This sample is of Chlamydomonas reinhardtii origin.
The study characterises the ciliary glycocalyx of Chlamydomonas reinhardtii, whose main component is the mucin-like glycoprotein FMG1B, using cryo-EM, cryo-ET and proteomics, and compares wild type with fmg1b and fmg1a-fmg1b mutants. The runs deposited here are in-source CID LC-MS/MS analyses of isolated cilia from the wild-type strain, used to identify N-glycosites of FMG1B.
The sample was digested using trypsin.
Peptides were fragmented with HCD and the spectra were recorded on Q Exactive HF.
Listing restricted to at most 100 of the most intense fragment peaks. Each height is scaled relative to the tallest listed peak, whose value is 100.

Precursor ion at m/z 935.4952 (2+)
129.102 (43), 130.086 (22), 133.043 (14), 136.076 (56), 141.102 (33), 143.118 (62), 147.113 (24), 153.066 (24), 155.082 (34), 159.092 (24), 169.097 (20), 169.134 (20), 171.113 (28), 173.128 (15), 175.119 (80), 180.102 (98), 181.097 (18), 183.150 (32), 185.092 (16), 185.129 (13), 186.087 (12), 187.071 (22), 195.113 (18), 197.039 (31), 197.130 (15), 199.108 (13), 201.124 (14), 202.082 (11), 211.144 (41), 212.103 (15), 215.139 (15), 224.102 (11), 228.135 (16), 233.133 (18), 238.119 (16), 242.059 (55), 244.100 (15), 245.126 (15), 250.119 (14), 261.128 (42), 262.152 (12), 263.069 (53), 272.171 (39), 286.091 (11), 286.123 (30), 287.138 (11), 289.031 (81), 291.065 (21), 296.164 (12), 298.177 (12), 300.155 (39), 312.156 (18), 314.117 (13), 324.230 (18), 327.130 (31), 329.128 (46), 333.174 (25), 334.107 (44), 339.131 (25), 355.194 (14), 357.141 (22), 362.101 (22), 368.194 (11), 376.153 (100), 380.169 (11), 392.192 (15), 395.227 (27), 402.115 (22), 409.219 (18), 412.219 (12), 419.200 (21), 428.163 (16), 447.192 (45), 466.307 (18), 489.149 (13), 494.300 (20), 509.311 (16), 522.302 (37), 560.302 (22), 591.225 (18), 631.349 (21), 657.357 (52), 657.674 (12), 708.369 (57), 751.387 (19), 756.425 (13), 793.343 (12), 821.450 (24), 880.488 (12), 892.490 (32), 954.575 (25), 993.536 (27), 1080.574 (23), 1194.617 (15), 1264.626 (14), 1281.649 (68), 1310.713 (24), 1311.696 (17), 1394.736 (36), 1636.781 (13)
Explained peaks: 376.153 is b3; 447.192 is b4; 129.102 is y1-H2O; 261.128 is b2; 333.174 is y3; 954.575 is y9; 147.113 is y1; 1310.713 is y13; 560.302 is y5; 130.086 is y1-NH3; 631.349 is y6; 312.156 is b3-CH4SO; 233.133 is a2; 197.130 is b2-CH4SO
Possible identities:
- LM(+15.99)DALPDGSPLLANIGEK 90%
Theoretical neutral mass: 1868.9554 Da
Matched intensity: 17%
Source protein: Intraflagellar transport protein 121 (CHLRE_11g475000v5, A8JFR3)
Protein positions: 837-854
Organism: Chlamydomonas reinhardtii
Order not fixed by the main ion series: L1-M2, P6-S9, P10-L12, N14-I15, G16-E17